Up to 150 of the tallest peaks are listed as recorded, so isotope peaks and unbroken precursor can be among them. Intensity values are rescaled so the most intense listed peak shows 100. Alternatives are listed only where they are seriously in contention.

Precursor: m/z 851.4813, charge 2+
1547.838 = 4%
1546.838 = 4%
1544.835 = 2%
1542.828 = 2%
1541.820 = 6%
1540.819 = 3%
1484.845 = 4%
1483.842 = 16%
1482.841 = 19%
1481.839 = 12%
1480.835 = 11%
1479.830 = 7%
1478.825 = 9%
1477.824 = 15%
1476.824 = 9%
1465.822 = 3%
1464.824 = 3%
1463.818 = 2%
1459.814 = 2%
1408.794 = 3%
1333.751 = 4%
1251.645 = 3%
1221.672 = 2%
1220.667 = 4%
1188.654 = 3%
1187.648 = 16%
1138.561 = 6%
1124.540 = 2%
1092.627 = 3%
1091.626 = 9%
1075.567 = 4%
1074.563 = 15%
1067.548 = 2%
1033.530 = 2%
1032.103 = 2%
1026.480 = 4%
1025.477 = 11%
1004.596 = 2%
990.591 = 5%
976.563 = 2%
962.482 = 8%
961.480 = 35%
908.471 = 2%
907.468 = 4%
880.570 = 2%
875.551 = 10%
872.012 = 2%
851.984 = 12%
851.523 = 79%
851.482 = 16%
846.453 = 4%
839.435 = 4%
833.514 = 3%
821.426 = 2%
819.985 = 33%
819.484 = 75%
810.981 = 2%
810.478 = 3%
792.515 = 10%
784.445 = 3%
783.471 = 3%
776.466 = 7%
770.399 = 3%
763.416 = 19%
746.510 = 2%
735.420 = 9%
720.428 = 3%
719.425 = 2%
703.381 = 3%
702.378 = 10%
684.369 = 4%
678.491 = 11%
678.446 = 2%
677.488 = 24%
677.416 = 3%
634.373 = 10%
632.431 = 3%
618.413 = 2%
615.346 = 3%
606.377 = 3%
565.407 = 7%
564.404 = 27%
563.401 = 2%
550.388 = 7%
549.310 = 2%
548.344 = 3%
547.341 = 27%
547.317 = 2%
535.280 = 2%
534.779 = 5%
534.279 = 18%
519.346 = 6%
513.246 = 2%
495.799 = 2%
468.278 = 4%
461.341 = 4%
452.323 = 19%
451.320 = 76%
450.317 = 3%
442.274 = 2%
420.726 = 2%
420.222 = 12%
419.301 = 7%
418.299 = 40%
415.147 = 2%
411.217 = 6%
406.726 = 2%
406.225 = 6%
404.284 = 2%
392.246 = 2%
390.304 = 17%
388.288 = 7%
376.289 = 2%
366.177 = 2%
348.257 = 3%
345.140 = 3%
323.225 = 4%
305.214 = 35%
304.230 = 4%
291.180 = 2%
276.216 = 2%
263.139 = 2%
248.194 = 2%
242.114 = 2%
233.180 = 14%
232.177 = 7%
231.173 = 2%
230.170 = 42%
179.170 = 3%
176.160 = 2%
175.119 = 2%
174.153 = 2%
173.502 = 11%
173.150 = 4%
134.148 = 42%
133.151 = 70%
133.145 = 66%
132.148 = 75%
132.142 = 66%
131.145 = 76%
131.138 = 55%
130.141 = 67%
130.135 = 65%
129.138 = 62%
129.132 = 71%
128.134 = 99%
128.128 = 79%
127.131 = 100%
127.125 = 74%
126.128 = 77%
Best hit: [+304.2071]-LESEM[+15.9949]DILK[+304.2071] (prob. 99%)
Mods: a TMTpro tag on the N-terminus, oxidation on M5 and a TMTpro tag on K9; Molecular formula: C62[13C]14H130N12[15N]4O24S; Monoisotopic mass: 1700.9516 Da; Precursor mass error: -2.1 ppm; Source protein: RAB11-binding protein RELCH (Relch, A0A8I5ZRA1); Protein positions: 383-391; Species: Rattus norvegicus
Peak assignments:
- y1, 451.320
- y2, 564.404
- y3, 677.488
- y4, 792.515
- b1, 418.299
- b2, 547.341
- b3, 634.373
- b4, 763.416
- b6, 1025.477
- b7, 1138.561
- b8, 1251.645
- y5-CH4SO, 875.551
- y6-CH4SO, 1004.596
- y7-CH4SO, 1091.626
- y8-CH4SO, 1220.667
- b5-CH4SO, 846.453
- b6-CH4SO, 961.480
- b7-CH4SO, 1074.563
- b8-CH4SO, 1187.648
- a1, 390.304
- a2, 519.346
- a3, 606.377
- a4, 735.420
- precursor-CH4SO²⁺, 819.484
- precursor²⁺, 851.482
- tag ion, 305.214
- reporter, 126.128
- reporter, 127.125
- reporter, 127.131
- reporter, 128.128
- reporter, 128.134
- reporter, 129.132
- reporter, 129.138
- reporter, 130.135
- reporter, 130.141
- reporter, 131.138
- reporter, 131.145
- reporter, 132.142
- reporter, 132.148
- reporter, 133.145
- reporter, 133.151
- reporter, 134.148
- b1 iso1, 419.301
- y1 iso1, 452.323
- b2 iso1, 548.344
- y2 iso1, 565.407
- y3 iso1, 678.491
- precursor-CH4SO²⁺ iso1, 819.985
- precursor²⁺ iso1, 851.984
- b6-CH4SO iso1, 962.482
- b6 iso1, 1026.480
- b7-CH4SO iso1, 1075.567
- y7-CH4SO iso1, 1092.627
- b8-CH4SO iso1, 1188.654
- y8-CH4SO iso1, 1221.672

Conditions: The sample was prepared from Rattus norvegicus. Proteins were subjected to digestion with trypsin. MS instrument: Orbitrap Fusion | fragmentation: HCD.